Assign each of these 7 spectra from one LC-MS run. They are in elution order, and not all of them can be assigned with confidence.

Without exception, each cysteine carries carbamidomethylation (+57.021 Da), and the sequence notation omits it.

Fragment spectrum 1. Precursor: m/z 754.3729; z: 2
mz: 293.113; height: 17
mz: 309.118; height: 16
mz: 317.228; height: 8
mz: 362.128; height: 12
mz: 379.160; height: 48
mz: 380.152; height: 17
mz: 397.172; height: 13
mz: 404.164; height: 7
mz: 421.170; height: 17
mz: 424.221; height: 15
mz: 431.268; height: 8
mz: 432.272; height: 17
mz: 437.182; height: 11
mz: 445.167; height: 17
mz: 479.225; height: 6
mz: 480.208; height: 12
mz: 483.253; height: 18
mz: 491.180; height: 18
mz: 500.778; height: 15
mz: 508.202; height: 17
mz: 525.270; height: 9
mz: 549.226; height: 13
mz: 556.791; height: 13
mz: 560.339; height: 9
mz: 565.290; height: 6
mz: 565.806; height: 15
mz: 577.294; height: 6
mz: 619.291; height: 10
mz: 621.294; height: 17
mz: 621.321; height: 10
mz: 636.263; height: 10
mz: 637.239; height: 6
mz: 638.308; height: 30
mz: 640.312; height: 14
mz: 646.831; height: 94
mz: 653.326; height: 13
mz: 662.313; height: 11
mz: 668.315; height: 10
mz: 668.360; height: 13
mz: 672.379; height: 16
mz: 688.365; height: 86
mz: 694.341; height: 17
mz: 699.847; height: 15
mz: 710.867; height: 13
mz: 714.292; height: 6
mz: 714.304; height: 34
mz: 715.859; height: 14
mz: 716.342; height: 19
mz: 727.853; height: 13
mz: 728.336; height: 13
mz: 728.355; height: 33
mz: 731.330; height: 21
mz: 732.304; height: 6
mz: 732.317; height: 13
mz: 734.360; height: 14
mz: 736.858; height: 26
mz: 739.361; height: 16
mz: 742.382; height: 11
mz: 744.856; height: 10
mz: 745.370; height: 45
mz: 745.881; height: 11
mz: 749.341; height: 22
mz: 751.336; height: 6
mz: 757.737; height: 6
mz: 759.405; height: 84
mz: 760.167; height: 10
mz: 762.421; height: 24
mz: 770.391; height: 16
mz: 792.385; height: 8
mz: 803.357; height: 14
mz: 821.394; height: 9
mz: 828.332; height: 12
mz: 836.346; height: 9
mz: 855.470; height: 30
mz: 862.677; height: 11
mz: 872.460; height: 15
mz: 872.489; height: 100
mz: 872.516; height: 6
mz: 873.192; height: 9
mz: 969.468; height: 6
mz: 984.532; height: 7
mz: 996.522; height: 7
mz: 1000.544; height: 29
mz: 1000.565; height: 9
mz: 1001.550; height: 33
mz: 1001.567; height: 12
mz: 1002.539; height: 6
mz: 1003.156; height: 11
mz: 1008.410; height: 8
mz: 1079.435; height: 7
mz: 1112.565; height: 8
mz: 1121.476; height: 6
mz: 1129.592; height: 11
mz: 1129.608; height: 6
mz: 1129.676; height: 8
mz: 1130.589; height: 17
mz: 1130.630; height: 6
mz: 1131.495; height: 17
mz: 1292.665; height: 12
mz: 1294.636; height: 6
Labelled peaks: 293.113: int. YE | 317.228: y2 | 362.128: b3-NH3 | 379.160: b3 | 421.170: int. QYE | 431.268: y3 | 480.208: a4 | 491.180: b4-NH3 | 500.778: y8²⁺ | 508.202: b4 | 549.226: int. QYEQ | 556.791: y9-NH3²⁺ | 636.263: b5 | 638.308: y10-NH3²⁺ | 646.831: y10²⁺ | 688.365: y5 | 710.867: y11²⁺ | 731.330: b6-H2O | 732.317: b6-NH3 | 742.382: y6-NH3 | 745.370: precursor-H2O²⁺ | 749.341: b6 | 759.405: y6 | 803.357: b7-NH3 | 855.470: y7-NH3 | 872.489: y7 | 1000.544: y8 | 1001.550: y8+i | 1112.565: y9-NH3 | 1129.592: y9 | 1292.665: y10
Proposed peptide: SQYEQLAEQNR[+14.0157]K
Confidence in the match: 85%

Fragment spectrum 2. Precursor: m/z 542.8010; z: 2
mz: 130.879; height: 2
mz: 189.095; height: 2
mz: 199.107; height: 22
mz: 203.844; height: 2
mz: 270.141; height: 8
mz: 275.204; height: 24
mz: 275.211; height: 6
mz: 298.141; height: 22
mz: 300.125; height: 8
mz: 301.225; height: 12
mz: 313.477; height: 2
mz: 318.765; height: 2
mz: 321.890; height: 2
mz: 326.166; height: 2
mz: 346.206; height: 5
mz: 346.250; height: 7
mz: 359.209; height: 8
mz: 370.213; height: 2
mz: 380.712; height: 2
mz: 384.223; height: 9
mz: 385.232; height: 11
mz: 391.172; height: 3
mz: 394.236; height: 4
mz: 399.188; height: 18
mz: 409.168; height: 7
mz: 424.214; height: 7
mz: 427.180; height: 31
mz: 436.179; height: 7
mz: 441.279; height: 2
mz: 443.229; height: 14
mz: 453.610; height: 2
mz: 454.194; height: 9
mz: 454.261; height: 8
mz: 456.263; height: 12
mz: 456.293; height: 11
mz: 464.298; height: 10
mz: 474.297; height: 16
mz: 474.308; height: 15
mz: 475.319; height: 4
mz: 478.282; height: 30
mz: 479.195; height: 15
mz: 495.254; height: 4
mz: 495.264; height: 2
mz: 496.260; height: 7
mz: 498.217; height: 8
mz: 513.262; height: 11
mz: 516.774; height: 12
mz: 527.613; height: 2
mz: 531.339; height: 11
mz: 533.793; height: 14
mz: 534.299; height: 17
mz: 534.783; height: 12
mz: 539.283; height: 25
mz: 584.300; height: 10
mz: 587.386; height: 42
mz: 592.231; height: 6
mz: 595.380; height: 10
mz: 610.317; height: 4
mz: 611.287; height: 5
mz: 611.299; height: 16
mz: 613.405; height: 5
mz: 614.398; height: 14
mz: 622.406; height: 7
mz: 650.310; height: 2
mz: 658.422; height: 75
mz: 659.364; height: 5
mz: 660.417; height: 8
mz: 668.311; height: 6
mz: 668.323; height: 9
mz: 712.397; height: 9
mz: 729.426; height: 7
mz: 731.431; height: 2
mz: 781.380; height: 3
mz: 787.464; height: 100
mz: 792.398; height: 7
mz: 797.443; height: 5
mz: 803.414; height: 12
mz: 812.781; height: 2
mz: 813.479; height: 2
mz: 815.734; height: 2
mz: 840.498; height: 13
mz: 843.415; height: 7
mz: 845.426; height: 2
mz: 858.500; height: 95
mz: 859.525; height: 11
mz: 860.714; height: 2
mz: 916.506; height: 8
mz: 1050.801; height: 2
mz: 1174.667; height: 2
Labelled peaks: 199.107: a2 | 270.141: a3 | 298.141: b3 | 385.232: y8-H2O²⁺ | 394.236: y8²⁺ | 399.188: a4 | 409.168: b4-H2O | 427.180: b4 | 456.263: y10-H2O²⁺ | 498.217: b5 | 533.793: precursor-H2O²⁺ | 534.299: precursor-H2O²⁺+i | 587.386: y6 | 611.299: b6 | 650.310: b7-H2O | 658.422: y7 | 668.323: b7 | 787.464: y8 | 840.498: y9-H2O | 858.500: y9
Proposed peptide: [+26.0157]-EAAEALGAAKK
Confidence in the match: 90%

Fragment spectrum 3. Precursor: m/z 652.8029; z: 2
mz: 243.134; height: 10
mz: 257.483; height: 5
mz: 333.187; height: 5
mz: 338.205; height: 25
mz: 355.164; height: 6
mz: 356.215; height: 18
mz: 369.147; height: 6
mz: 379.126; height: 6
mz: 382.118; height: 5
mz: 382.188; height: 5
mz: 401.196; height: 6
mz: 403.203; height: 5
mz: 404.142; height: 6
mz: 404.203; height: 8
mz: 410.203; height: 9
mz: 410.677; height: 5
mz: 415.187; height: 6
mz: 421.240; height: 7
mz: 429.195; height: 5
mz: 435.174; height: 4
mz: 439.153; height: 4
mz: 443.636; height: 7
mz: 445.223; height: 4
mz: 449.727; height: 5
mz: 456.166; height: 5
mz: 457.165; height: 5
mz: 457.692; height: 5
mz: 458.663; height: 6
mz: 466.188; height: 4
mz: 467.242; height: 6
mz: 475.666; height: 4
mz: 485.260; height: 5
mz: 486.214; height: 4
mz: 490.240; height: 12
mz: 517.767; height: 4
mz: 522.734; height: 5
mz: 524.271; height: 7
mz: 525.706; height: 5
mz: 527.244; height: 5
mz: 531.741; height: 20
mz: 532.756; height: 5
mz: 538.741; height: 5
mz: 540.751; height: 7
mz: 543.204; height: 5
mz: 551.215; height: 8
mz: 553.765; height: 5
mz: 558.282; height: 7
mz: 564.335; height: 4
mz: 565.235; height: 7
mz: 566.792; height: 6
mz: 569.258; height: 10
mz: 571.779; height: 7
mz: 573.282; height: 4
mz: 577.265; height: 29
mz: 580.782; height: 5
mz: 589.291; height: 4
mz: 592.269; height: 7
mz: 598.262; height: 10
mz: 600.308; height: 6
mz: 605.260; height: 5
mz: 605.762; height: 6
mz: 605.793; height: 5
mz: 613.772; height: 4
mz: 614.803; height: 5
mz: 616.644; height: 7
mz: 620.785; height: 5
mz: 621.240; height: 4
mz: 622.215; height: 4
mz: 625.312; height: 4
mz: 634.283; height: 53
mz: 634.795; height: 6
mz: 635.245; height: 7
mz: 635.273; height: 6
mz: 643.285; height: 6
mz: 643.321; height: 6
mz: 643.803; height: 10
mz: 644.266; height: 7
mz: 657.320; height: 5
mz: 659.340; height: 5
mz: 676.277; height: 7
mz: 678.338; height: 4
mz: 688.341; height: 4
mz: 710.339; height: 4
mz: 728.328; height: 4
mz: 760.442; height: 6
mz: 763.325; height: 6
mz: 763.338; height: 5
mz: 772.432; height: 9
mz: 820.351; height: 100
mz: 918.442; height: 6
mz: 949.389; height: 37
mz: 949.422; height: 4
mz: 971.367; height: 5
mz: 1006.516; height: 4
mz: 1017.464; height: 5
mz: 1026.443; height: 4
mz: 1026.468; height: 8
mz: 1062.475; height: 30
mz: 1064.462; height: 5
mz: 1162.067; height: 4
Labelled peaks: 243.134: b2 | 338.205: b3-H2O | 356.215: b3 | 403.203: y5 | 410.677: y10²⁺ | 429.195: int. LEGE | 466.188: y11-H2O²⁺ | 467.242: b4-H2O | 485.260: b4 | 490.240: y6 | 522.734: y12-H2O²⁺ | 524.271: b5-H2O | 531.741: y12²⁺ | 577.265: y7 | 634.283: y8 | 643.803: precursor-H2O²⁺ | 710.339: b7-H2O | 763.338: y9 | 820.351: y10 | 949.389: y11 | 1062.475: y12
Proposed peptide: [+42.0106]-SLLEGEGSSGGGGR
Confidence in the match: 70%

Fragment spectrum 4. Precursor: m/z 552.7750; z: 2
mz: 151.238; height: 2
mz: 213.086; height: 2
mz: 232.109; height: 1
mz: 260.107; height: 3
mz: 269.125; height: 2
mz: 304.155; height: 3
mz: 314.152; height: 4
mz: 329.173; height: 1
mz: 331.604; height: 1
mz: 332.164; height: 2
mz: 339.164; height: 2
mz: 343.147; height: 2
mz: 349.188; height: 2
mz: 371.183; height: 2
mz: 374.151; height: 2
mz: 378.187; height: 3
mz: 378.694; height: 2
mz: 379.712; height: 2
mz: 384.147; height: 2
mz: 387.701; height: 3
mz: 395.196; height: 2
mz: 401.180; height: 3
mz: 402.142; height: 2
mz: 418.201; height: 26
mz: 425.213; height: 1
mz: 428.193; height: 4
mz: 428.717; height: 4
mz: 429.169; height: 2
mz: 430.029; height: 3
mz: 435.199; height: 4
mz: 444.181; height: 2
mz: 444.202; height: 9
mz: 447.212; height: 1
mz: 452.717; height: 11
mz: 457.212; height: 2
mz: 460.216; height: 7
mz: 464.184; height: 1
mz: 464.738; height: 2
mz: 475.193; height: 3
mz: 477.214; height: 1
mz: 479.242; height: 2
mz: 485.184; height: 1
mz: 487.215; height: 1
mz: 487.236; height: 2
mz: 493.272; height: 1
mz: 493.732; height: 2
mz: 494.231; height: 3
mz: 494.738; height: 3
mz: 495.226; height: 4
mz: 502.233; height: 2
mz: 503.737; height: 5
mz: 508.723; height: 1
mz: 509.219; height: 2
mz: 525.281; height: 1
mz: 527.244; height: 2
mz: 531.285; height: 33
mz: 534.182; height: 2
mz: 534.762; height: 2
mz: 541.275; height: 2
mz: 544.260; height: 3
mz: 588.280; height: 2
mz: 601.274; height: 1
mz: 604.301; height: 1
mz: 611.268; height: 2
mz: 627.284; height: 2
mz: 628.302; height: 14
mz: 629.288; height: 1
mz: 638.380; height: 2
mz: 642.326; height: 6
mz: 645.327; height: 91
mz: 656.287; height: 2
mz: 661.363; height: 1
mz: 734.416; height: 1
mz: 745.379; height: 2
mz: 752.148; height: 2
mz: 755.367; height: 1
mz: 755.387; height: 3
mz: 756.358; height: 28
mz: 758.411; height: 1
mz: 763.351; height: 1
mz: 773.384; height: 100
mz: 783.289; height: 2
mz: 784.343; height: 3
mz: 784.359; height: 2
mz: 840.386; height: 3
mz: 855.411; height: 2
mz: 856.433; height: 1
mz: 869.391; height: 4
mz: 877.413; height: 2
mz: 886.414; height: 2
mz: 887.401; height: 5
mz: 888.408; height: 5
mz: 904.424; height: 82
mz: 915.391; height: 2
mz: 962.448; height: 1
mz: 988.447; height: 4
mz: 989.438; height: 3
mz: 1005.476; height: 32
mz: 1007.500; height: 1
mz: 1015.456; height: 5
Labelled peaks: 232.109: int. MQ-CO | 260.107: int. MQ | 314.152: b3-H2O | 332.164: b3 | 378.187: y6-H2O²⁺ | 418.201: y3 | 444.202: y7-NH3²⁺ | 452.717: y7²⁺ | 460.216: b4 | 475.193: int. TMQN | 494.231: y8-H2O²⁺ | 531.285: y4 | 544.260: precursor-NH3²⁺ | 628.302: y5-NH3 | 645.327: y5 | 756.358: y6-NH3 | 773.384: y6 | 784.359: b7-NH3 | 886.414: y7-H2O | 887.401: y7-NH3 | 888.408: y7-NH3+i | 904.424: y7 | 988.447: y8-NH3 | 1005.476: y8
Proposed peptide: VTMQNLND[+14.0157]R
Confidence in the match: 80%
Not ruled out: VTMQNLNDR[+14.0157], probability 10%
Positional isomers that this scan does not fully resolve.

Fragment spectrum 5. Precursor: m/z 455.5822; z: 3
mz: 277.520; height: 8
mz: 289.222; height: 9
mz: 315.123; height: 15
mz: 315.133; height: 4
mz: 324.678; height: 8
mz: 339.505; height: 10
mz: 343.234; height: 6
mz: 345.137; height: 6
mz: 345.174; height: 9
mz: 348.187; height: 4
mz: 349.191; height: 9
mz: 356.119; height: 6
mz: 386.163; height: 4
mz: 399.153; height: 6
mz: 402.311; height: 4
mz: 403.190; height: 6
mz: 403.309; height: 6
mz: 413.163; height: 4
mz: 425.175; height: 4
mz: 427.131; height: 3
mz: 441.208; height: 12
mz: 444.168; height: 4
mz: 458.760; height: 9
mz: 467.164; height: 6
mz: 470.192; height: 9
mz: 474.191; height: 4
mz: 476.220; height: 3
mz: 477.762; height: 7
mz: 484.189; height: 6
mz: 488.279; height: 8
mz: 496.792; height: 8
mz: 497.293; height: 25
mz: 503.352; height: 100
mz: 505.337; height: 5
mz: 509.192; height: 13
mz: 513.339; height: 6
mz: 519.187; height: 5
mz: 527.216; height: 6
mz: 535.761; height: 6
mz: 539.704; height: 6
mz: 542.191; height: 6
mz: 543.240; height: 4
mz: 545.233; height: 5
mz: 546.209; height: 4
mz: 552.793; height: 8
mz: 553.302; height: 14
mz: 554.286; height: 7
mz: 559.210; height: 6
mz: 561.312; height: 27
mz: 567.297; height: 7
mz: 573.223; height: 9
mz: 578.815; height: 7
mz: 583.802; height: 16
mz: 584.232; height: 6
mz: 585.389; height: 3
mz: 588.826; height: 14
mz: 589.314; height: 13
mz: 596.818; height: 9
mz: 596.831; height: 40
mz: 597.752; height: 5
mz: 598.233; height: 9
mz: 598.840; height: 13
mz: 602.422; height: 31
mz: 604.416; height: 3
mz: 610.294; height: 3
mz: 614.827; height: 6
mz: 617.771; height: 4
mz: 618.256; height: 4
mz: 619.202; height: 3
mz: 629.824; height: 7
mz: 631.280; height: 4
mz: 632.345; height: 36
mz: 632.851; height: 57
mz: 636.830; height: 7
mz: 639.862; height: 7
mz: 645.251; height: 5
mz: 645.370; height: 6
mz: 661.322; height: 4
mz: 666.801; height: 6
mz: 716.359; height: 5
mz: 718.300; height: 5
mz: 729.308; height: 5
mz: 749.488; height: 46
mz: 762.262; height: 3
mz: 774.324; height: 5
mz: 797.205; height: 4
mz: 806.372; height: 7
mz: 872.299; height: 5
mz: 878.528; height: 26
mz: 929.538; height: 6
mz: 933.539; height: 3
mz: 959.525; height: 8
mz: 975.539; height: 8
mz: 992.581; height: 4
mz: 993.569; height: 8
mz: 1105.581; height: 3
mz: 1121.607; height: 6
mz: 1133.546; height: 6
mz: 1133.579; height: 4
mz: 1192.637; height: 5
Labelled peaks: 289.222: y2 | 348.187: int. FVT | 386.163: int. AAEN | 402.311: y3 | 444.168: int. AENE | 470.192: b5-NH3 | 488.279: y8-NH3²⁺ | 496.792: y8²⁺ | 503.352: y4 | 552.793: y9-NH3²⁺ | 561.312: y9²⁺ | 585.389: y5-NH3 | 596.831: y10²⁺ | 598.233: b6-H2O | 602.422: y5 | 632.345: y11²⁺ | 749.488: y6 | 878.528: y7 | 975.539: y8-NH3 | 992.581: y8 | 1121.607: y9 | 1192.637: y10
Proposed peptide: TAAENEFVTLK[+14.0157]K
Confidence in the match: 80%
Not ruled out: TAAENEFVTLKK[+14.0157], probability 10%
Positional isomers that this scan does not fully resolve.

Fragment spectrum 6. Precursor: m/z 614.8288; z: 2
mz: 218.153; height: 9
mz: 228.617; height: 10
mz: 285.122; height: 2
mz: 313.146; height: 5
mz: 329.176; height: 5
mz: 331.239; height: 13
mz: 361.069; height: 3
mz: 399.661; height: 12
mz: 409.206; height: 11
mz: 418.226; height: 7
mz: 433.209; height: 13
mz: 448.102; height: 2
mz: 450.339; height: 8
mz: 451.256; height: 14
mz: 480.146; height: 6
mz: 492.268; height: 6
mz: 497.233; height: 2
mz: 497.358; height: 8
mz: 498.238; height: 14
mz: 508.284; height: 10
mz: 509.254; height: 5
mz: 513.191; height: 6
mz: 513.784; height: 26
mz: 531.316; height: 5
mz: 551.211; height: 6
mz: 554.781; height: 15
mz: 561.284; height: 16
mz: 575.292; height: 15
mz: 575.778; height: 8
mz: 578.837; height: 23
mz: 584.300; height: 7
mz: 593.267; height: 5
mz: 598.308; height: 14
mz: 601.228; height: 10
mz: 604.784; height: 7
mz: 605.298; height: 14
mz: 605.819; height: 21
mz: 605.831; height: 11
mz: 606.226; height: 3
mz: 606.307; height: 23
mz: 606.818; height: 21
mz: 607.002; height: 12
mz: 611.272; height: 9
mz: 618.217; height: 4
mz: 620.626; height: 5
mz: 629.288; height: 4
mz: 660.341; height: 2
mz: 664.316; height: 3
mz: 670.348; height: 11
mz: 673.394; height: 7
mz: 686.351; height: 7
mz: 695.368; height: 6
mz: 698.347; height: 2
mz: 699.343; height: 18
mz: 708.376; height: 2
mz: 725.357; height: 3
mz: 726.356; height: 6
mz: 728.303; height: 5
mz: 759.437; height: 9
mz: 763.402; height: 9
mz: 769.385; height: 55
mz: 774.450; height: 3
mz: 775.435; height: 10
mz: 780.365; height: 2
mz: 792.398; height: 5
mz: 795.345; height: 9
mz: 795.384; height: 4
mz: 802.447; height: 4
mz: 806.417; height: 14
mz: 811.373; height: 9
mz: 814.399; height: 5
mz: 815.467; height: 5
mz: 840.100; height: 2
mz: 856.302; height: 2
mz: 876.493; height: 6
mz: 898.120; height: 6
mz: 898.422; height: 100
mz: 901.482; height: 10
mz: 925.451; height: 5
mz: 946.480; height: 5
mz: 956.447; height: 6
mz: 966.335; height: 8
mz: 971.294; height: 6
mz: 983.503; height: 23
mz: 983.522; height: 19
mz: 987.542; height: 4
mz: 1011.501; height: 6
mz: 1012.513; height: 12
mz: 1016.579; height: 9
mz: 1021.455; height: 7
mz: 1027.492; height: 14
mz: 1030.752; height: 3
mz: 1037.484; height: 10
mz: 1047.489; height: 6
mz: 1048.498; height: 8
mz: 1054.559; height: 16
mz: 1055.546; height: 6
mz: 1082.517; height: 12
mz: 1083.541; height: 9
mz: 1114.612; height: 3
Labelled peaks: -
Proposed peptide: no reliable match

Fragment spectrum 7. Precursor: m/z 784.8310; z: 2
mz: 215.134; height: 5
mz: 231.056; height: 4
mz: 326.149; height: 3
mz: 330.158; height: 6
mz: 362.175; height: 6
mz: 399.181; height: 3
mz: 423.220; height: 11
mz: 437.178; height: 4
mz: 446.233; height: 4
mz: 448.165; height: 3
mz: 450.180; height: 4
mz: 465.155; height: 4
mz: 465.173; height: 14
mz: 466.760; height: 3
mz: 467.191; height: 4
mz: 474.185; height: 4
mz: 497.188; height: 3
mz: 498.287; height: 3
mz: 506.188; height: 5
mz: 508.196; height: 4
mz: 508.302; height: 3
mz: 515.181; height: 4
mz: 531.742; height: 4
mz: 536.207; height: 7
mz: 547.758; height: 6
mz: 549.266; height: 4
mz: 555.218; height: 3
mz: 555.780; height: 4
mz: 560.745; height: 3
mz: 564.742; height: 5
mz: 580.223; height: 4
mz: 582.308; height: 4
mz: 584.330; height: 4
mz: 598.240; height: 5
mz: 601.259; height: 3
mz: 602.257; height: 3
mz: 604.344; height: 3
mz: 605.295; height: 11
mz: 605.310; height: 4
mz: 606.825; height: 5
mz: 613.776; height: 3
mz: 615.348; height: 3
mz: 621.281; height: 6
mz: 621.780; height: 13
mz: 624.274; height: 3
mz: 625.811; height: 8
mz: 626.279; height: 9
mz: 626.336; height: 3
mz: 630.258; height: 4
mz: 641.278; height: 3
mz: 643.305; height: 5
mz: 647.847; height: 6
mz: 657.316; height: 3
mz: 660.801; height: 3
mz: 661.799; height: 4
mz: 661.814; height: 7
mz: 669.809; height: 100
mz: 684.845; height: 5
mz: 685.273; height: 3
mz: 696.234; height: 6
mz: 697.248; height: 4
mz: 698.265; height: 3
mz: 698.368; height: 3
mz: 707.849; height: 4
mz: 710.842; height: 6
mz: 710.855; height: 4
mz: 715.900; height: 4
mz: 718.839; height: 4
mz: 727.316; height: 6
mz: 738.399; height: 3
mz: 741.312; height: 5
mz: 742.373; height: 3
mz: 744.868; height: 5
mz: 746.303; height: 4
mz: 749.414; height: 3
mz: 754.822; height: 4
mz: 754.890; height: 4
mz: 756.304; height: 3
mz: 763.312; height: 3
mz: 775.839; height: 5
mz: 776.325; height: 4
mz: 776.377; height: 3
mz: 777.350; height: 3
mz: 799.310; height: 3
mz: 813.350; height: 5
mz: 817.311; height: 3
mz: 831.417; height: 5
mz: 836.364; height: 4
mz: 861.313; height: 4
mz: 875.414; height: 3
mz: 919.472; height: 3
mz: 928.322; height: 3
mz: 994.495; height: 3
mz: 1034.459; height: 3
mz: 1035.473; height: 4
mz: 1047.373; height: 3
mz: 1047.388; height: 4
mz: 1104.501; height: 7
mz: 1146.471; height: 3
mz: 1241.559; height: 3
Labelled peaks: -
Proposed peptide: no reliable match

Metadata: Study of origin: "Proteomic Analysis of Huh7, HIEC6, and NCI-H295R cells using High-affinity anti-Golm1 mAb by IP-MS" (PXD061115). The sample is from Homo sapiens. The sample: strain: HIEC-6; treatment: anti-Golm1 (GP73) antibody pull-down; extract: immunoprecipitation. The digestion used trypsin. Mass spectrometer used: Bruker Daltonics timsTOF series.